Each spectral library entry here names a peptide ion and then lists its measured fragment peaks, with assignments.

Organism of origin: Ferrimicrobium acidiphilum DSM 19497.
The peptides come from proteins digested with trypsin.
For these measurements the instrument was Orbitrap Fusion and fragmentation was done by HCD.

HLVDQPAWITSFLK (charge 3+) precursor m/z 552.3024
141.102 21 internal-PA-CO
147.113 17 y(1)
159.092 251 Imm-W
169.097 20 internal-PA
187.087 22
223.156 35 a(2)
251.151 63 b(2)
260.197 29 y(2)
272.176 38 internal-WI-CO
283.156 14
297.156 78 b(5)++
300.171 16 internal-WI
318.145 26 internal-TSF-H2O
323.171 13
331.687 14
332.210 19 b(3)-H2O
336.155 17 internal-TSF
345.683 99 b(6)++
350.219 43 b(3)
355.178 18 internal-PAW
381.202 33 b(7)++
401.220 16 internal-WIT
407.265 46 y(3)
421.245 14
431.230 17
439.246 75 y(7)-NH3++
447.759 33 y(7)++
449.241 27 internal-ITSF
465.247 92 b(4)
470.240 15
474.241 59 b(8)++
482.273 98
494.232 10
494.298 71 y(4)
531.805 58 y(9)++
562.321 18
565.313 26 a(5)
575.296 18 b(5)-H2O
576.280 22 b(5)-NH3
593.305 999 b(5)
595.345 343 y(5)
607.324 16
617.312 17
635.323 11
670.340 12
708.430 395 y(6)
730.402 11
733.400 24 a(7)
744.371 41 b(7)-NH3
748.398 12
761.395 344 b(7)
876.500 17 y(7)-H2O
877.492 18
894.508 742 y(7)
930.446 21 b(8)-NH3
931.476 21
947.473 92 b(8)
965.542 86 y(8)
1062.597 55 y(9)
Posterior probability: 0.99